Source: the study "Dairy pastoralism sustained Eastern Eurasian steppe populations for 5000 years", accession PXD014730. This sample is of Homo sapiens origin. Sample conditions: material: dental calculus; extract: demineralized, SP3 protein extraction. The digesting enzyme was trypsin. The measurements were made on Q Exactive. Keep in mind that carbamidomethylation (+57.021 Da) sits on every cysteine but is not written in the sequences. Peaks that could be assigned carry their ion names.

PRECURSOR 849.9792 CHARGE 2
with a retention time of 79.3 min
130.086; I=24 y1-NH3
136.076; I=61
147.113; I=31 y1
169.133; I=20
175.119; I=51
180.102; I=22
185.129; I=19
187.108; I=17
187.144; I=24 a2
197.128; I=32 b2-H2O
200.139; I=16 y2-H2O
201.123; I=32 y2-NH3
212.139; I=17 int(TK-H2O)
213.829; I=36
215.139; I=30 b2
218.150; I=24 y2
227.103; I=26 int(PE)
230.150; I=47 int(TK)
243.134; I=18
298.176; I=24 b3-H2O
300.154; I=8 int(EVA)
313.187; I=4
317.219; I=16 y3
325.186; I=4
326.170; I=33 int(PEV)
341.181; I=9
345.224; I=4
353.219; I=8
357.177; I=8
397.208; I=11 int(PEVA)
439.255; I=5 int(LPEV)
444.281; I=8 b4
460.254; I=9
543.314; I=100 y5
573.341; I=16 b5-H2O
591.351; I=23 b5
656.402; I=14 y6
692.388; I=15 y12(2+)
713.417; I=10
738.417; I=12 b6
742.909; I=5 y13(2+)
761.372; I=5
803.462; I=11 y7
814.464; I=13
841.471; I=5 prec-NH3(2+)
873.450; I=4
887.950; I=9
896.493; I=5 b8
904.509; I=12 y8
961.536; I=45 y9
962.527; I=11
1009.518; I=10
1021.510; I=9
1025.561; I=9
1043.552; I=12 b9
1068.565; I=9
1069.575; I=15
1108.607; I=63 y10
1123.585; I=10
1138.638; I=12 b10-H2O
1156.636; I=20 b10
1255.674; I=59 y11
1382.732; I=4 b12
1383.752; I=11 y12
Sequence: LTTKFFGTFLPEVAK - confident, 99%
Mods: none | Formula: C83H127N17O21 | Theoretical neutral mass: 1697.9392 Da | Intensity explained: 68% | Backbone bonds with an ion: 12 of 14 | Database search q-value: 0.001 | Protein: Bactericidal permeability-increasing protein (BPI, P17213) | Residues: 324-338 | Taxon: Homo sapiens | Order not fixed by the main ion series: L1-T2, P11-E12